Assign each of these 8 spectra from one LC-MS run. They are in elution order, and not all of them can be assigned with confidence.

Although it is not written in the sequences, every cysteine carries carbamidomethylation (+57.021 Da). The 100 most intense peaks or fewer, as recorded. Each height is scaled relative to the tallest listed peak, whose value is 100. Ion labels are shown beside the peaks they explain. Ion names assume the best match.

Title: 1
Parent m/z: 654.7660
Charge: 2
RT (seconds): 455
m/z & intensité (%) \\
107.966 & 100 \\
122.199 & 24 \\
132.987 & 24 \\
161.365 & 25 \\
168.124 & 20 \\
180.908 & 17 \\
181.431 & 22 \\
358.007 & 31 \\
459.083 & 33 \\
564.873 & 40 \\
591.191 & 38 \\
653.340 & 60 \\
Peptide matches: no reliable match

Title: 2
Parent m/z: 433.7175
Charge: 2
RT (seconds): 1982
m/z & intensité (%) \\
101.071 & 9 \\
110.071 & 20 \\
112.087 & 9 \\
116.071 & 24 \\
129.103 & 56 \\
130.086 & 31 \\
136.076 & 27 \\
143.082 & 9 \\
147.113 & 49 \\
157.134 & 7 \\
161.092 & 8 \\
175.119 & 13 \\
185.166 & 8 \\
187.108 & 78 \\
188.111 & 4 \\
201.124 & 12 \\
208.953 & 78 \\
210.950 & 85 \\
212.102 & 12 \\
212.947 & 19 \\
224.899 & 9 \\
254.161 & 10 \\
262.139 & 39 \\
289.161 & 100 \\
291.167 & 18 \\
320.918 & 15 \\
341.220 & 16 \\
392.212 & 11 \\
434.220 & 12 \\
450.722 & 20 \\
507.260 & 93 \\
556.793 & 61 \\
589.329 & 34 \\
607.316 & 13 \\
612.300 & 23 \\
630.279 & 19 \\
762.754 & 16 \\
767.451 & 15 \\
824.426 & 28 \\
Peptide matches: none found

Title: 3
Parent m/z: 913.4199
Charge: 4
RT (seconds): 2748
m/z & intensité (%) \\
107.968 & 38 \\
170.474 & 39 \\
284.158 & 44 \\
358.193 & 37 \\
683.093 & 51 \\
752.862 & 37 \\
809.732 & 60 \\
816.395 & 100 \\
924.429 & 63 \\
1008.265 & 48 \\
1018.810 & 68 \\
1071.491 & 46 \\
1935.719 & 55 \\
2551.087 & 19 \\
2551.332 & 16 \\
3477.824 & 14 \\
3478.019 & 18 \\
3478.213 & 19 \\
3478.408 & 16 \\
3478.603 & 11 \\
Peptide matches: unknown

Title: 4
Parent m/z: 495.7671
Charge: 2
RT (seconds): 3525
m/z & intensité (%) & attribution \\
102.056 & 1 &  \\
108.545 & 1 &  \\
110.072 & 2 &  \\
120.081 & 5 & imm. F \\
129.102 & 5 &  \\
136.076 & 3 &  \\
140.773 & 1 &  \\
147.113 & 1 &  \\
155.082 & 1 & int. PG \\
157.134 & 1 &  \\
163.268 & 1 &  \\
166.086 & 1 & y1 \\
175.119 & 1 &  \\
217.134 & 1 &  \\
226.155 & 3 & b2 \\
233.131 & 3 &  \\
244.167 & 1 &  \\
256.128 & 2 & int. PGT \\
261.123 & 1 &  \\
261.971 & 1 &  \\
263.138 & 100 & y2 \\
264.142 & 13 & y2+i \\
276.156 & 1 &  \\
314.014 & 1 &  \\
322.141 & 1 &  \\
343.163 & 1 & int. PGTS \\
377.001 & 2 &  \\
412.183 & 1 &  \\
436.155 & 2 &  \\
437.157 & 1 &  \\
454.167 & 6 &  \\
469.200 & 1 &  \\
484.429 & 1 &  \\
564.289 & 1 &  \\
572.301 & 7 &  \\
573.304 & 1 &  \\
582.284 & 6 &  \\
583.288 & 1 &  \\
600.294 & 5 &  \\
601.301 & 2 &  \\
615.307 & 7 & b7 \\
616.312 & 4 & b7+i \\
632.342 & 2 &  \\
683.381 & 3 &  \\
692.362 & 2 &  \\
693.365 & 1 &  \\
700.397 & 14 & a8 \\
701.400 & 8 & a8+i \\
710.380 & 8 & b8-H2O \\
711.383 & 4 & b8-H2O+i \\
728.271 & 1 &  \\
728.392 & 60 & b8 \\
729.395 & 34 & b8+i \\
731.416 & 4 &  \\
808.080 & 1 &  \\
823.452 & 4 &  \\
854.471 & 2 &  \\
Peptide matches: {"KPGTSSGLPF": 0.70}

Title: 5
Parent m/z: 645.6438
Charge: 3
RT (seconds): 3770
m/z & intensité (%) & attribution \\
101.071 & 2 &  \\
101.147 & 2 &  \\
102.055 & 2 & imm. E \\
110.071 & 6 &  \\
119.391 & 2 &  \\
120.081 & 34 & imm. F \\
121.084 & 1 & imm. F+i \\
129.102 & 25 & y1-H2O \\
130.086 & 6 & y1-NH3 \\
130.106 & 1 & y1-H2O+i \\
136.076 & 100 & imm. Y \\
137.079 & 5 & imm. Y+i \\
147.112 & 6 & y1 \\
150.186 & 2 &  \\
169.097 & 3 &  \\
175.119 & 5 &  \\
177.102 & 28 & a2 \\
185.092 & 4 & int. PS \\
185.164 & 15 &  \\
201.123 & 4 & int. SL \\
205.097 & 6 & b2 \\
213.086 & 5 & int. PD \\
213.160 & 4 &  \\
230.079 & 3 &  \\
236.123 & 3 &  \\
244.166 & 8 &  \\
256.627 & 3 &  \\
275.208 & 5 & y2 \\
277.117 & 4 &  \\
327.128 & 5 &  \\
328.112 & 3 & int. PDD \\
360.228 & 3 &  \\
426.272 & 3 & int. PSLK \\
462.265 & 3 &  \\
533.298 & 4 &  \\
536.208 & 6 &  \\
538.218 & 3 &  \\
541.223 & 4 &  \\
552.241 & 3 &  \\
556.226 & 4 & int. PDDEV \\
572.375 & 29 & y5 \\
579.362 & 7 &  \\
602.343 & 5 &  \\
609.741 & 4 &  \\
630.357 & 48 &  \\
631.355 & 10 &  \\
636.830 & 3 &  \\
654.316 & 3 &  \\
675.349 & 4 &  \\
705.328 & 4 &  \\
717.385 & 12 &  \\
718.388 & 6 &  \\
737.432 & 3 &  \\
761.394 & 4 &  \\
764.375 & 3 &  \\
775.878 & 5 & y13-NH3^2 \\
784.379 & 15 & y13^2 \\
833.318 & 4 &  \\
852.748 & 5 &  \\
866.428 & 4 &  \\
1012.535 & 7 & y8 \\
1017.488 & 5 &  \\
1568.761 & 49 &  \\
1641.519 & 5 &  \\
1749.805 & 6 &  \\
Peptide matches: {"GFYPDDEVNYYPSLKK": 0.90}
Mods: none
Precursor mass error: -0.1 ppm
Source protein: Dynein heavy chain at 16F (Dhc16F, Q9VWZ3)
Probable second peptide in the scan: LVFEPDNVDNASPATVSR (3+, m/z 644.32): y1 at 175.119, b2 at 213.160, b3 at 360.228, y4 at 462.265, y6 at 630.357, y7 at 717.385, y10 at 1017.488

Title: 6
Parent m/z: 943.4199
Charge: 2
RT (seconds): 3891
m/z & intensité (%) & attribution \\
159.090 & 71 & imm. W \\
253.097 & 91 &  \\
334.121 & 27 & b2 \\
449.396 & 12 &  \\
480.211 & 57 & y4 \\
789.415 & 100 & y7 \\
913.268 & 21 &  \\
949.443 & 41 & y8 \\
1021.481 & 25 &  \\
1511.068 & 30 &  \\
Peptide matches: {"WM[Oxidation]TGTCIACPLVEM[Oxidation]GK": 0.90}
Mods: oxidation on M2 and oxidation on M14
Precursor mass error: +0.5 ppm
Source protein: Dynein-1, subspecies f (Dhc98D, Q9VAV5)

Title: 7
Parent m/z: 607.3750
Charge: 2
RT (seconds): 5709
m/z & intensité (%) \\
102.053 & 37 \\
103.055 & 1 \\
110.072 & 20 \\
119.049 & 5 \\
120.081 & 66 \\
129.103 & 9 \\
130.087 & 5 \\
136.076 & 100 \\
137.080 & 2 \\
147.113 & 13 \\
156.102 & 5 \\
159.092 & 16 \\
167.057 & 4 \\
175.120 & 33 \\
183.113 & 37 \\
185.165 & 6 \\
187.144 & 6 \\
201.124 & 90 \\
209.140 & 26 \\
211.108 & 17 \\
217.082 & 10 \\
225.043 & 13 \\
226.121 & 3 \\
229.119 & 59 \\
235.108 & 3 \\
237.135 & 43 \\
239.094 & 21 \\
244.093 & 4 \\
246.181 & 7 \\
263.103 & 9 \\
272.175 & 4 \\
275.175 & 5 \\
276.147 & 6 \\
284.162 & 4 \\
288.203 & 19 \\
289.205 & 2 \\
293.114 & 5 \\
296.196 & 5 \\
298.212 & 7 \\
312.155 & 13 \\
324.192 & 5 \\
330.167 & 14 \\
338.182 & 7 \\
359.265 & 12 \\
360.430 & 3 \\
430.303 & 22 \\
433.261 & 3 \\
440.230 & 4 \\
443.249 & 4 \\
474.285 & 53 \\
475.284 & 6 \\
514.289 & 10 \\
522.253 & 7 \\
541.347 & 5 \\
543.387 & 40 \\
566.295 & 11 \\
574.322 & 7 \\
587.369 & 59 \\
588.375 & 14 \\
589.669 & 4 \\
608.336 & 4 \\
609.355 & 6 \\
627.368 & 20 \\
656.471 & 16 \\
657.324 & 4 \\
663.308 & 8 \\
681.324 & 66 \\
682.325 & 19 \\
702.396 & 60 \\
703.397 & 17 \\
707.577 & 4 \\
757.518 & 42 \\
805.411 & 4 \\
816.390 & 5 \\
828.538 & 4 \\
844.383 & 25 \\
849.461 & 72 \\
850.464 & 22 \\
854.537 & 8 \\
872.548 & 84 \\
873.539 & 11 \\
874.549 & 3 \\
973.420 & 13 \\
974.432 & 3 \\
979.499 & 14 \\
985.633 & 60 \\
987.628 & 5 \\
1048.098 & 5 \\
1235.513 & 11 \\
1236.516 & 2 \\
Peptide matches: no confident match
Part of the spectrum fits: HVTIDDYEFDIWIR (3+, m/z 607.97): y1 at 175.120, b2 at 237.135, y2 at 288.203, b3 at 338.182, y3 at 474.285, b5 at 566.295, y4 at 587.369, b6 at 681.324, y5 at 702.396, b7 at 844.383, y6 at 849.461, b8 at 973.420

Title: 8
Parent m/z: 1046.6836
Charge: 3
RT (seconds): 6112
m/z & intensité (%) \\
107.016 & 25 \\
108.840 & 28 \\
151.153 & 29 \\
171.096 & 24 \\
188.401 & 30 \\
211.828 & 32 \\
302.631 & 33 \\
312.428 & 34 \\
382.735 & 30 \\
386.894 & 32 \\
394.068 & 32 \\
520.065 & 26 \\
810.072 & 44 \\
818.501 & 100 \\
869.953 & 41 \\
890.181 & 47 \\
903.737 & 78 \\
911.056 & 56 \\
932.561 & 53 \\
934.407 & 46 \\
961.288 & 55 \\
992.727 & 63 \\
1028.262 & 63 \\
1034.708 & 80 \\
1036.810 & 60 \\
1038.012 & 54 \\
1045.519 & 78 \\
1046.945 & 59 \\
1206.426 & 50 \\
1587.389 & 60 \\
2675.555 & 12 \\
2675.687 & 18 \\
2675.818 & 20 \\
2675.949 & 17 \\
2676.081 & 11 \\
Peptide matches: unassigned

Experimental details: The sample was sourced from Drosophila melanogaster. Experimental condition: strain: w1118; material: sperm from seminal vesicles; time: 7 days old; medium: cornmeal medium. Proteolysis: trypsin. Data were collected on Q Exactive.